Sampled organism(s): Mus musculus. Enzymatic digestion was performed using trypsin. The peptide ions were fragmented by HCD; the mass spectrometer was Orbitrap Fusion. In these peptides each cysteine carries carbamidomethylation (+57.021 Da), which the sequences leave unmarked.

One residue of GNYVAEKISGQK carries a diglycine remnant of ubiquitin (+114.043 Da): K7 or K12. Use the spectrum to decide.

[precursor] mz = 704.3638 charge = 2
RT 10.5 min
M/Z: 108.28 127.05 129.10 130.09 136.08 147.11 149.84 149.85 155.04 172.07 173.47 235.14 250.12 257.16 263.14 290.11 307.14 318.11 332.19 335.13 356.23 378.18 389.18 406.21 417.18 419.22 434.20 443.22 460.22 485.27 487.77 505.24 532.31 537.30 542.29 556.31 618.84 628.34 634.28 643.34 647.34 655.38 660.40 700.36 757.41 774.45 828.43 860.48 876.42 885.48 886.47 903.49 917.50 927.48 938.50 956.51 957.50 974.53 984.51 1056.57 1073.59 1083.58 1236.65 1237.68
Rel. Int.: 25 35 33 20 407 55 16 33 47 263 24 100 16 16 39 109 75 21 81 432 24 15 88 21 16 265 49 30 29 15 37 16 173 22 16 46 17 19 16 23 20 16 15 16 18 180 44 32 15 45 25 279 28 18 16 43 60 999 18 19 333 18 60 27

The modification lies on K7, hence GNYVAEK[GG]ISGQK. Modification at K7 explains y3 at 332.19, y4 at 419.22 and y5 at 532.31; modification at K12 does not.

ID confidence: firm, 99%
Fragment annotation:
129.10  y1-H2O
130.09  y1-NH3
136.08  immonium Y
147.11  y1
155.04  b2-NH3
172.07  b2
235.14  internal-YV-CO
257.16  y2-H2O
263.14  internal-YV
307.14  a3
318.11  b3-NH3
332.19  y3
335.13  b3
356.23  internal-K[GG]I
406.21  a4
417.18  b4-NH3
419.22  y4
434.20  b4
485.27  internal-EK[GG]I
487.77  y8++
505.24  b5
532.31  y5
537.30  y9++
542.29  internal-VAEK[GG]
556.31  internal-AEK[GG]I
618.84  y10++
634.28  b6
774.45  y6
876.42  b7
885.48  y7-H2O
886.47  y7-NH3
903.49  y7
956.51  y8-H2O
957.50  y8-NH3
974.53  y8
1056.57  y9-NH3
1073.59  y9
1236.65  y10